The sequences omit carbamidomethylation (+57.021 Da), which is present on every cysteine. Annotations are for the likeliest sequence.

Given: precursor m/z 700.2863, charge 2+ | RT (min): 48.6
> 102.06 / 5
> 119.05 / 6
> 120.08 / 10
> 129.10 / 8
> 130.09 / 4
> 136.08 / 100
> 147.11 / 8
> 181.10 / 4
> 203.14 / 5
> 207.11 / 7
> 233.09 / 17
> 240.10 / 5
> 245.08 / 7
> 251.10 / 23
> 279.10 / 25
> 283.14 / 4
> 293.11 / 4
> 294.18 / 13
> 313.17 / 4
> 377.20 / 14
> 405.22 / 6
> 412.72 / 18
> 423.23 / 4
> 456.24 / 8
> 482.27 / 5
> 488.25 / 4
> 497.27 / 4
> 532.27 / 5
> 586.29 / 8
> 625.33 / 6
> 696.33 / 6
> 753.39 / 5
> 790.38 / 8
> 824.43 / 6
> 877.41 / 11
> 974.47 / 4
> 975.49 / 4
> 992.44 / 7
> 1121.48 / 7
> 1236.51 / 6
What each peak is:
  136.08 Imm-Y
  279.10 b2
  251.10 a2
  294.18 y2
  877.41 y7
  120.08 Imm-F
  147.11 y1
  129.10 y1-H2O
  586.29 y4
  790.38 y6
  1121.48 y9
  992.44 y8
  245.08 int DE
  405.22 y3-H2O
  1236.51 y10
  102.06 Imm-E
  130.09 y1-NH3
  423.23 y3
  293.11 int YE
Suggested sequence: YDEDSGFYEFK, 0.99
PTMs: none
Molecular formula: C65H82N12O23
Precursor mass error: -2.5 ppm
Cleavages seen: 9 of 10
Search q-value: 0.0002
Measured neutral mass: 1398.558 Da
Order not fixed by the main ion series: G6-F7

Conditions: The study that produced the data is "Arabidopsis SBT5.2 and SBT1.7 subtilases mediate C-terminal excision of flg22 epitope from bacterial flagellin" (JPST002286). Protease: trypsin. Fragment spectra were generated by HCD and measured on Q Exactive.